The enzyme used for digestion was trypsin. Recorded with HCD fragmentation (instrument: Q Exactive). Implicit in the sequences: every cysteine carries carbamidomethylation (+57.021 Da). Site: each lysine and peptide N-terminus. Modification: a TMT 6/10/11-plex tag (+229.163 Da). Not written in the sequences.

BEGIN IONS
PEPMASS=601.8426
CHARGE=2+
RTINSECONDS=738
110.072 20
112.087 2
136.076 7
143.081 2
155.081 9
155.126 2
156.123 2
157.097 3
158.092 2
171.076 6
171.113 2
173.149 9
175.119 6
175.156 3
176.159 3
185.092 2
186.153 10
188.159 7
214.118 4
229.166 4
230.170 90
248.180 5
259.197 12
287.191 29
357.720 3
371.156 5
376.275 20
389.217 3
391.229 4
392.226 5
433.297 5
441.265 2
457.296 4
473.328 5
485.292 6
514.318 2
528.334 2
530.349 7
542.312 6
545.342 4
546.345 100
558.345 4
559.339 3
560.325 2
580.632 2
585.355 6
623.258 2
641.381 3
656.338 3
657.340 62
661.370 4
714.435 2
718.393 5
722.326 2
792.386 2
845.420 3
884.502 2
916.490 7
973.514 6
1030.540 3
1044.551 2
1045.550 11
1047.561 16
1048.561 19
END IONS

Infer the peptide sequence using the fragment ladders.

From precursor m/z 601.8426 and charge 2+, the neutral mass comes to 1201.671 Da.

With water plus a proton (19.018) as the starting point, the y ladder from the C-terminus reads:
y1 376.275: +357.257 = K(+229.16)
y2 433.297: +57.022 = G
y3 546.345: +113.048 = P(+15.99)
y4 661.370: +115.025 = D
y5 718.393: +57.023 = G
y7 916.490: +198.097 = possibly P + T (order not shown)
Mass difference, last y ion to MH+: 286.19 = G with the terminal +229.16

b ions, from the N-terminus, starting at a proton (1.007):
b1 287.191: +286.184 = G with the terminal +229.16
b3 485.292: +198.101 = possibly P + T (order not shown)
b4 542.312: +57.020 = G
b5 657.340: +115.028 = D
Difference between MH+ less water and the last b ion: 527.33 = an unread stretch

So far the sequence reads G[198.101 Da]GDP[+15.9949]GK, with masses in place of the unread parts.

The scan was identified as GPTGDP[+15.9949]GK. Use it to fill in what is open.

PT weighs 198.100, for the gap of 198.101.
Peptide mass: 1201.671 Da (calculated).

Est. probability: 90%
Labelled peaks: 143.081 = int. P[+15.9949]G-CO, 171.076 = int. P[+15.9949]G, 230.170 = cleaved tag, 259.197 = a1, 287.191 = b1, 371.156 = int. PTGD, 376.275 = y1, 433.297 = y2, 457.296 = a3, 485.292 = b3, 514.318 = a4, 528.334 = y3-H2O, 542.312 = b4, 546.345 = y3, 657.340 = b5, 661.370 = y4, 718.393 = y5, 916.490 = y7